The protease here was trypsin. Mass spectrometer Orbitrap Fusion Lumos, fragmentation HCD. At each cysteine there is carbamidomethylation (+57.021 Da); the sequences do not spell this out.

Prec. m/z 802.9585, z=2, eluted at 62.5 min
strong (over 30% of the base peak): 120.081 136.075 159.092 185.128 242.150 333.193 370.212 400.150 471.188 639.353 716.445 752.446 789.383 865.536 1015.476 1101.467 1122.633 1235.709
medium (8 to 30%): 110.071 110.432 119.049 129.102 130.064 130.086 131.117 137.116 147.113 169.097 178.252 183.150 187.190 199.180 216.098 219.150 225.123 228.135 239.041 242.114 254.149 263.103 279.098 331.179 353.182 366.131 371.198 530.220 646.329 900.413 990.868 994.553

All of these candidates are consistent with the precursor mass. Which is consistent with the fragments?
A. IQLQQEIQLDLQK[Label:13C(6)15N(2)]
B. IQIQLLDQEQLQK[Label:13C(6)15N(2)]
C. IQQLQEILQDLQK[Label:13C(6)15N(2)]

IQQLQEILQDLQK[Label:13C(6)15N(2)], labeled C. Per candidate, the matched b and y ions number 5 for A, 2 for B and 8 for C.

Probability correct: 99%
Peak annotations:
639.353: y5
752.446: y6 +L
865.536: y7 +I
994.553: y8 +E
1122.633: y9 +Q
1235.709: y10 +L
242.150: b2 +IQ
370.212: b3 +Q
137.116: y1-H2O
225.123: b2-NH3
353.182: b3-NH3